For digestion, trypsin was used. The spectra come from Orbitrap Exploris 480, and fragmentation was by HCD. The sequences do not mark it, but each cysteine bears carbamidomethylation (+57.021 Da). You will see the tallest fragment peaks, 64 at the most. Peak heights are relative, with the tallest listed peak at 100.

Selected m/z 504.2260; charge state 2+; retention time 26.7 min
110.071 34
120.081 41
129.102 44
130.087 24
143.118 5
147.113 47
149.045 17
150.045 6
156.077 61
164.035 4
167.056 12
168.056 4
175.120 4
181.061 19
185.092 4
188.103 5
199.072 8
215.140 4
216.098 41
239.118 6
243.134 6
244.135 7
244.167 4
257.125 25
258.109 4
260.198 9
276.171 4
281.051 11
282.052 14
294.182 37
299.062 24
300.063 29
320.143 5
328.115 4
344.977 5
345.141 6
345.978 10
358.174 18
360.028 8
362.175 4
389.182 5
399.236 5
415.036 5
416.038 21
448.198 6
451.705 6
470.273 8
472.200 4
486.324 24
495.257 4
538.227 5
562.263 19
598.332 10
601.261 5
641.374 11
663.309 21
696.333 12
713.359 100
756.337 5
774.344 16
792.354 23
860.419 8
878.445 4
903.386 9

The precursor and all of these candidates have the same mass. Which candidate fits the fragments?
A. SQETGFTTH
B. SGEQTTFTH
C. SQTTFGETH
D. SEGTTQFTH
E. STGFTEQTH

A, peptide SQETGFTTH. The number of matched b and y ions is 8 for A, 2 for B, 4 for C, 2 for D and 2 for E.

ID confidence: firm
Annotated peaks: y1 = 156.08, b2 = 216.10, F immonium = 120.08, H immonium = 110.07, y2 = 257.13, y7 = 792.35, y6 = 663.31, y5 = 562.26, y3 = 358.17, y7-H2O = 774.34, y8-NH3 = 903.39, b2-NH3 = 199.07, b3 = 345.14, y8-H2O++ = 451.71, a2 = 188.10, b3-NH3 = 328.12